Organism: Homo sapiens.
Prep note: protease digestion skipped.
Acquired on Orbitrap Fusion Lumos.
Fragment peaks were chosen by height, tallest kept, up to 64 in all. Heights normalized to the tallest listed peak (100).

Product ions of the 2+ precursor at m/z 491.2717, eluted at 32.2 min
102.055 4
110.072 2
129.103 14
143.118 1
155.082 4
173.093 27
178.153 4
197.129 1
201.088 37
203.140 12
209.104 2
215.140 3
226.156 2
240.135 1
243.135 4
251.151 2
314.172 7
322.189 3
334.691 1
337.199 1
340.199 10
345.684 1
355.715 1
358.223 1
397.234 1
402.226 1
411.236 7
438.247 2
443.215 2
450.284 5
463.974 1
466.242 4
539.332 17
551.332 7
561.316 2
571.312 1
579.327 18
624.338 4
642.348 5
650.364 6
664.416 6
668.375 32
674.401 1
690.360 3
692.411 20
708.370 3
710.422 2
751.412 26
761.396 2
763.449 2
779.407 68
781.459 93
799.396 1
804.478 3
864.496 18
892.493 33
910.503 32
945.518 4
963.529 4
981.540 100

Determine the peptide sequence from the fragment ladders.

The neutral mass calculated from the precursor m/z 491.2717 and charge 2+ is 980.529 Da.

y ladder as read from the C-terminus, with water plus a proton (19.018) as the base:
y2 203.140: +184.122 = a gap consistent with A + L/I
y3 340.199: +137.059 = H
y4 411.236: +71.037 = A
y5 539.332: +128.096 = K
y6 668.375: +129.043 = E
y7 781.459: +113.084 = L/I
y8 910.503: +129.044 = E
The last y ion falls 71.03 short of MH+, which corresponds to A

Series: b; read from: N-terminus; start: a proton (1.007):
b2 201.088: +200.081 = a gap consistent with A + E, or C + P
b3 314.172: +113.084 = L/I
b4 443.215: +129.043 = E
b5 571.312: +128.097 = K
b6 642.348: +71.036 = A
b7 779.407: +137.059 = H
b8 892.493: +113.086 = L/I
Spacing between the final b ion and MH+ minus water: 71.03 = A

Assigned peptide AELEKAHLA, theoretical mass 980.529 Da. Note that the steps do not separate L from I.

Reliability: secure, 99%
Interpreted peaks:
102.055 → immonium E
110.072 → immonium H
173.093 → a2
201.088 → b2
203.140 → y2
209.104 → internal AH
215.140 → internal EL-CO
243.135 → internal EL
251.151 → internal HL
314.172 → b3
322.189 → y3-H2O
334.691 → y6 2+
337.199 → internal KAH
340.199 → y3
411.236 → y4
443.215 → b4
450.284 → internal KAHL
466.242 → internal EKAH
539.332 → y5
571.312 → b5
624.338 → b6-H2O
642.348 → b6
650.364 → y6-H2O
668.375 → y6
751.412 → a7
761.396 → b7-H2O
763.449 → y7-H2O
779.407 → b7
781.459 → y7
864.496 → a8
892.493 → b8
910.503 → y8
981.540 → precursor